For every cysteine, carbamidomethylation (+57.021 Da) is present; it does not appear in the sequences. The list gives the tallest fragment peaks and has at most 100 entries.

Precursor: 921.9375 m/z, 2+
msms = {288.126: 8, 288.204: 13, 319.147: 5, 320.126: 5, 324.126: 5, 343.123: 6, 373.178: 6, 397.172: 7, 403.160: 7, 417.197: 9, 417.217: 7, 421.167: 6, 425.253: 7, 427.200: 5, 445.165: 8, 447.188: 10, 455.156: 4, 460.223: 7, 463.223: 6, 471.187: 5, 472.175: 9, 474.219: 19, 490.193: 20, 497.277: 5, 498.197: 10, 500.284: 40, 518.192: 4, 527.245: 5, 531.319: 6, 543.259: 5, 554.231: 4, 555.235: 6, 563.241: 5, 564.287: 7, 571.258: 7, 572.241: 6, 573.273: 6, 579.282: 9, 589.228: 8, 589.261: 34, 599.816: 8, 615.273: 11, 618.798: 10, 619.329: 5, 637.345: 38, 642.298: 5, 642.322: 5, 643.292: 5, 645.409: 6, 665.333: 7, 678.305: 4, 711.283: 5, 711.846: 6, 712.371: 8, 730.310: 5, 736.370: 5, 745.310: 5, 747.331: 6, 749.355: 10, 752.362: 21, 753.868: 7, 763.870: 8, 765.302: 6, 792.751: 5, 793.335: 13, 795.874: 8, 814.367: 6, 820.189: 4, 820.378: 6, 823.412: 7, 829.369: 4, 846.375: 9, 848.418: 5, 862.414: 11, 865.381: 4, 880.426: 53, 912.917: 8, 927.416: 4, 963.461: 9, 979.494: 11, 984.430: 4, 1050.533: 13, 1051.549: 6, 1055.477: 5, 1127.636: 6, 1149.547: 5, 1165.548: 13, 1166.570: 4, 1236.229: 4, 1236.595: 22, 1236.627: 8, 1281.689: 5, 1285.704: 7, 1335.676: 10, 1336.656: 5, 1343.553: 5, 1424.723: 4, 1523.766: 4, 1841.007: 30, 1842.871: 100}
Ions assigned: y2+ +IR (288.204); y4+ +PD (500.284); y5+ +H (637.345); y6+ +D (752.362); y7+ +A (823.412); y8+ +G (880.426); y9+ +V (979.494); y10+ +A (1050.533); y11+ +D (1165.548); y12+ +A (1236.595); y12++ (618.798); y13+ +V (1335.676); y14++ +S (711.846); y15+ +T (1523.766); b3+ +DGF (320.126); b4+ +T (421.167); b7+ +SVA (678.305); b8+ +D (793.335); b10+ +AV (963.461); y5-H2O+ (619.329); y8-H2O+ (862.414); y15-NH3++ (753.868); b4-H2O+ (403.160); b5-H2O+ (490.193); b6-H2O+ (589.261); b9-H2O+ (846.375); precursor-H2O++ (912.917); precursor+ (1842.871)
Match: DGFTSVADAVGADHPDIR
Confidence: almost certain, 99%
PTMs: none
Formula: C78H119N23O29
Calculated monoisotopic mass: 1841.8544 Da
Explained intensity: 51%
Cleavages seen: 13 of 17
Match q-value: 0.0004
Taxon: Chlamydomonas reinhardtii

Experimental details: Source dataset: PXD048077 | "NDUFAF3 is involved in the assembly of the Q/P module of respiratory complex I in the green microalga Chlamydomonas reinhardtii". Species sampled: Chlamydomonas reinhardtii. Experimental condition: material: purified mitochondria; extract: immunoprecipitation eluate. Proteins were subjected to digestion with trypsin. Measurements were performed with Q Exactive as the instrument.